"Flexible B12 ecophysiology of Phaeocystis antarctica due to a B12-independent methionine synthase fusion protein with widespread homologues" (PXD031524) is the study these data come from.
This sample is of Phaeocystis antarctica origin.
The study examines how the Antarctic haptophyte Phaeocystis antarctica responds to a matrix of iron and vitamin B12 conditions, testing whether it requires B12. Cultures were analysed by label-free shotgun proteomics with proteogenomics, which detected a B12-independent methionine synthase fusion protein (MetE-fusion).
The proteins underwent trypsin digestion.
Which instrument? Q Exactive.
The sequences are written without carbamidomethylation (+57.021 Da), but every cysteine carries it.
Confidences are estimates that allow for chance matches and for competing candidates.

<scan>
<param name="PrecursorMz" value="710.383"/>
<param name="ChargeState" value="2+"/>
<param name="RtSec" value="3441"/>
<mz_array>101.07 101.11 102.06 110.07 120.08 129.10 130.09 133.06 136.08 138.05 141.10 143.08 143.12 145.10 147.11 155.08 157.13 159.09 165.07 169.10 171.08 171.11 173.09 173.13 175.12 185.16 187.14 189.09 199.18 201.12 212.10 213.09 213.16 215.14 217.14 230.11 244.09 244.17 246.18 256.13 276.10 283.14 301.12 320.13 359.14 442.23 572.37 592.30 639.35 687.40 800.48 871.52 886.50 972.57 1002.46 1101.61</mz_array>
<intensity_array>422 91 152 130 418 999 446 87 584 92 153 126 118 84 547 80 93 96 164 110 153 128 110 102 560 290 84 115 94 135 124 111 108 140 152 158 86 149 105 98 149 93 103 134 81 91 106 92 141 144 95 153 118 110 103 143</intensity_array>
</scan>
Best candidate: TAM(ox)QTAIDAAAIVK
Confidence: 99%
Modified residues: oxidation on M3
Theoretical neutral mass: 1418.7439 Da
Backbone bonds with an ion: 9 of 13
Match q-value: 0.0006
Protein: VWFA domain-containing protein (PANT1444_LOCUS3041, A0A7S0HER0)
Residues: 47-60
Precursor neutral mass: 1418.751 Da
Order not shown by the fragments: T1-A2, A9-I12
Peaks accounted for: immonium Q 101.07; immonium K 101.11; y1-H2O 129.10; y1-NH3 130.09; a2 145.10; y1 147.11; b2-H2O 155.08; b2 173.09; y2 246.18; b3-CH4SO 256.13; b3 320.13; y6 572.37; y7 687.40; y8 800.48; y9 871.52; y10 972.57